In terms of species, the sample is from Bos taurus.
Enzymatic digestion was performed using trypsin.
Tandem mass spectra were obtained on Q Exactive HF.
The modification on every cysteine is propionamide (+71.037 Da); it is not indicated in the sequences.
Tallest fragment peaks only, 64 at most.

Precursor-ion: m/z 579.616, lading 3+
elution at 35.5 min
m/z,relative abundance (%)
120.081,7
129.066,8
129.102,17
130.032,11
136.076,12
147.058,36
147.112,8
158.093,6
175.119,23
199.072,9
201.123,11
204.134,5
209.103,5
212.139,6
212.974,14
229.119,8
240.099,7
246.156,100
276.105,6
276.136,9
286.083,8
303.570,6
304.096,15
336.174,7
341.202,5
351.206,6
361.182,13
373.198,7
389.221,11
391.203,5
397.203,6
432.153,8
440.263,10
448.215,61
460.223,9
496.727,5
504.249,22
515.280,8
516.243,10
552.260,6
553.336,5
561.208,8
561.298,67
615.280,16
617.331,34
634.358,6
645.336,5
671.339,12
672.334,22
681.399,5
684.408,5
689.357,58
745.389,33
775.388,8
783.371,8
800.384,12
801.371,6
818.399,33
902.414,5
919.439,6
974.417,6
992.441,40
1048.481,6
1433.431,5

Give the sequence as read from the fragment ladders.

Precursor m/z 579.616 at 3+ works out to 1735.826 Da neutral mass.

y series, read from the C-terminus, starting from water plus a proton (19.018):
y1 175.119: +156.101 = R
y2 246.156: +71.037 = A
y3 361.182: +115.026 = D
y4 448.215: +87.033 = S
y5 561.298: +113.083 = L/I
y6 689.357: +128.059 = Q
y7 818.399: +129.042 = E
y8 992.441: +174.042 = C(+71.04)
Subtract the last y ion from the whole peptide (MH+): 744.39 = a gap of unknown composition

b ladder (N-terminus first), start = proton (1.007):
b2 276.136: +275.129 = a gap (could be F + Q, or K + M(+15.99), in either order)
b3 389.221: +113.085 = L/I
b4 504.249: +115.028 = D
b5 617.331: +113.082 = L/I
b6 745.389: +128.058 = Q
b7 919.439: +174.050 = C(+71.04)
b8 1048.481: +129.042 = E

Partial sequence: [gap 275.129]LDLQCEQLSDAR. Leu and Ile weigh the same, so both are written L.

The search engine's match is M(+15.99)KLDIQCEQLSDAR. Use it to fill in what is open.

Gap 275.129 -> M(+15.99)K (275.130)
The peptide's calculated mass is 1735.823 Da.

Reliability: confident
Peak annotations: 175.12 [y1] | 246.16 [y2] | 361.18 [y3] | 448.22 [y4] | 561.30 [y5] | 689.36 [y6] | 818.40 [y7] | 992.44 [y8] | 496.73 [y8²⁺] | 276.14 [b2] | 389.22 [b3] | 504.25 [b4] | 617.33 [b5] | 745.39 [b6] | 373.20 [b6²⁺] | 919.44 [b7] | 460.22 [b7²⁺] | 1048.48 [b8] | 158.09 [y1-NH3] | 671.34 [y6-H2O] | 672.33 [y6-NH3] | 336.17 [y6-H2O²⁺] | 800.38 [y7-H2O] | 801.37 [y7-NH3] | 212.14 [b2-CH4SO] | 553.34 [b5-CH4SO] | 902.41 [b7-NH3] | 201.12 [internal LS] | 229.12 [internal LD] | 286.08 [internal CE-H2O] | 304.10 [internal CE] | 432.15 [internal QCE]